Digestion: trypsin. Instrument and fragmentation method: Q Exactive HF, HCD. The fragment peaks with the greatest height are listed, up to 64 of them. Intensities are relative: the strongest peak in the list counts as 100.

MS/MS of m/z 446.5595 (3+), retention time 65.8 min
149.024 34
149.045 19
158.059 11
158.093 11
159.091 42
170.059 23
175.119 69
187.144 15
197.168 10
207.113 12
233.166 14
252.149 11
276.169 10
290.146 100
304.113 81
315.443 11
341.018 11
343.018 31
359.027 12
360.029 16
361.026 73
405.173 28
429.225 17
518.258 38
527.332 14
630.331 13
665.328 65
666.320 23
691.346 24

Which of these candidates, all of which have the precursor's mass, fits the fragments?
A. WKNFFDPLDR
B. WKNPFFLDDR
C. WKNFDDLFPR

Select B (WKNPFFLDDR). Matched fragment ions of the b and y series: 4 for A, 7 for B and 3 for C.

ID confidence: confident, 99%
Explained peaks: b2^2 at 158.093 | imm W at 159.091 | y1 at 175.119 | y2 at 290.146 | y3 at 405.173 | b3 at 429.225 | y4 at 518.258 | y5 at 665.328